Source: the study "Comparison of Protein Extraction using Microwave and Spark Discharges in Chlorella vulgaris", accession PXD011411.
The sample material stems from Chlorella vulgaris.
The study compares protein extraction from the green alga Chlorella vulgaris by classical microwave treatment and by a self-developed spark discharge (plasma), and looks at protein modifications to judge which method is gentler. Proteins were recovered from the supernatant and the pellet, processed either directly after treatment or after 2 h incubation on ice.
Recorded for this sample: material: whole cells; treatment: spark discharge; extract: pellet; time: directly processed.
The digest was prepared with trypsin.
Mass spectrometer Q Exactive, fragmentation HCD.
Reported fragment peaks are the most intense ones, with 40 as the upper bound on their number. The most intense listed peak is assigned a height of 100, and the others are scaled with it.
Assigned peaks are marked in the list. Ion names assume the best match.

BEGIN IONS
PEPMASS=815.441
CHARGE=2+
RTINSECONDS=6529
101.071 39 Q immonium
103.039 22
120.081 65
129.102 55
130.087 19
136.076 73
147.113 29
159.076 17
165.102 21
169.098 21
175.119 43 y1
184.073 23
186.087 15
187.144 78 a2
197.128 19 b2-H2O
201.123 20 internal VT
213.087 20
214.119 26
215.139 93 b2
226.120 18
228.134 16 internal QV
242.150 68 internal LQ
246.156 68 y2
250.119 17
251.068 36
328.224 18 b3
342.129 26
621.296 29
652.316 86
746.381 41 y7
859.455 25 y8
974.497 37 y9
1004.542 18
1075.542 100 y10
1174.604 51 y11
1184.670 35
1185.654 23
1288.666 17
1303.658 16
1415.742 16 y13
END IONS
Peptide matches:
  TLLQVTDISQLGDAR - 0.99
Modifications: none
Elemental formula: C69H120N20O25
Calculated mass: 1628.8733 Da
Share of listed intensity explained: 50%
Bond coverage: 9 of 14
Organism: Chlorella vulgaris
Observed mass: 1628.867 Da
Order taken from the database: T1-L2, S9-D13